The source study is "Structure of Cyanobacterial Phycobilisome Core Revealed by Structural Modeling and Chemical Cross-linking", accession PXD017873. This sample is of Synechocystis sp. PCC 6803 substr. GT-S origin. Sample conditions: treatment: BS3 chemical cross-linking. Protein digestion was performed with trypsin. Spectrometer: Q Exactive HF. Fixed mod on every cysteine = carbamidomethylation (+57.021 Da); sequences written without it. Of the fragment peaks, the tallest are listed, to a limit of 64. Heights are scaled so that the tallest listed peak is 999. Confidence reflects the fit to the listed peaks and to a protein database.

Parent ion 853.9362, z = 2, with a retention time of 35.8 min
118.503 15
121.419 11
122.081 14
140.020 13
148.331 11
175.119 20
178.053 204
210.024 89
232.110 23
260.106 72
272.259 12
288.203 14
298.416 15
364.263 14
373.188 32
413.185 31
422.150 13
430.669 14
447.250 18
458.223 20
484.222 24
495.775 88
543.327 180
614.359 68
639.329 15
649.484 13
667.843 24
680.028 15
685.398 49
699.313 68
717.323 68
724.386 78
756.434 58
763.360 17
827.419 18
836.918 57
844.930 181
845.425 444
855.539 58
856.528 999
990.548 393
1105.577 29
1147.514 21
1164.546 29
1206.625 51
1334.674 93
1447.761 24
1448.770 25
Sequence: QMIGATDPHAAAPGTIR
Certainty: 99%
PTMs: none | Chemical formula: C72H119N23O23S | Calculated mass: 1705.8570 Da | Precursor error: +0.5 ppm | Intensity explained: 58% | Backbone bonds with an ion: 13 of 16 | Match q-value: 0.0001 | Protein: Nucleoside diphosphate kinase (ndk, P74494) | Location: 86-102 | Observed mass: 1705.858 Da | Order taken from the database: Q1-M2, P13-T15
Peaks accounted for:
m/z 175.119: y1
m/z 232.110: a2
m/z 260.106: b2
m/z 288.203: y2
m/z 373.188: b3
m/z 413.185: b4-NH3
m/z 447.250: y9++
m/z 484.222: b5-NH3
m/z 495.775: y10++
m/z 543.327: y5
m/z 614.359: y6
m/z 639.329: y13++
m/z 667.843: y14++
m/z 685.398: y7
m/z 699.313: b7-H2O
m/z 717.323: b7
m/z 724.386: y15++
m/z 756.434: y8
m/z 844.930: parent-H2O++
m/z 845.425: parent-NH3++
m/z 990.548: y10
m/z 1105.577: y11
m/z 1147.514: b12-NH3
m/z 1164.546: b12
m/z 1206.625: y12
m/z 1334.674: y14
m/z 1447.761: y15
m/z 1448.770: y15 isotope